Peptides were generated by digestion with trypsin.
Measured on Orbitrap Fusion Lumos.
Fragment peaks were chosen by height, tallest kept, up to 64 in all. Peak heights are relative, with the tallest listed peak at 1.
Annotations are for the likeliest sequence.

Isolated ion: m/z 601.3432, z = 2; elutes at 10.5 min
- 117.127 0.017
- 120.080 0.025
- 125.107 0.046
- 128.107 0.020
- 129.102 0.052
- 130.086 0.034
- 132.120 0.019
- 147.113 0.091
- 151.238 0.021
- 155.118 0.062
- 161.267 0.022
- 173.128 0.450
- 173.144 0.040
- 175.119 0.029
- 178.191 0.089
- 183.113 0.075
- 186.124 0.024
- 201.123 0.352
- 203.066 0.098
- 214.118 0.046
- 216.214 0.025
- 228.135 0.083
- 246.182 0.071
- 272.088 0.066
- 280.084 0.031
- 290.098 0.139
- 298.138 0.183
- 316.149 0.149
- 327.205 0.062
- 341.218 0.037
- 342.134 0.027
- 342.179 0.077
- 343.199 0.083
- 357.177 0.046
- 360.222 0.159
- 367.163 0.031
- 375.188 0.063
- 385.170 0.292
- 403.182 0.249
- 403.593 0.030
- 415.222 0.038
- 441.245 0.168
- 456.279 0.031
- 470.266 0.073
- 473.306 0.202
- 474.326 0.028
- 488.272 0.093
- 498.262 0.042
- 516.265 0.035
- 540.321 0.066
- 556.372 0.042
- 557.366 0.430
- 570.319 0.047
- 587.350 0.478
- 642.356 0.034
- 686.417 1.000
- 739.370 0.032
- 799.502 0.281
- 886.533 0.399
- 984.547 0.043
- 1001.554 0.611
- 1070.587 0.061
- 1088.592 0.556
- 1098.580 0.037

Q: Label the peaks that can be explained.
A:
147.113 → y1
246.182 → y2
360.222 → y3
473.306 → y4
587.350 → y5
686.417 → y6
799.502 → y7
886.533 → y8
1001.554 → y9
1088.592 → y10
201.123 → b2
316.149 → b3
403.182 → b4
516.265 → b5
129.102 → y1-H2O
130.086 → y1-NH3
343.199 → y3-NH3
456.279 → y4-NH3
570.319 → y5-NH3
1070.587 → y10-H2O
183.113 → b2-H2O
298.138 → b3-H2O
385.170 → b4-H2O
173.128 → a2
375.188 → a4
488.272 → a5
186.124 → int(VN-CO)
203.066 → int(SD)
214.118 → int(VN)
228.135 → int(NL)
272.088 → int(SDS-H2O)
290.098 → int(SDS)
342.179 → int(NLN)
441.245 → int(VNLN)

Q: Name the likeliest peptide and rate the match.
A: LSDSIVNLNVK
Chance of being right: 0.99

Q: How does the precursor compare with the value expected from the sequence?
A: The error is +0.4 ppm relative to the theoretical m/z of 601.3430.

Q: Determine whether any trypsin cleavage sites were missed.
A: No site was missed.

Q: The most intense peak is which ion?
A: The peak at m/z 686.417 is the ion y6, which here means the last 6 residues (VNLNVK), charge 1+.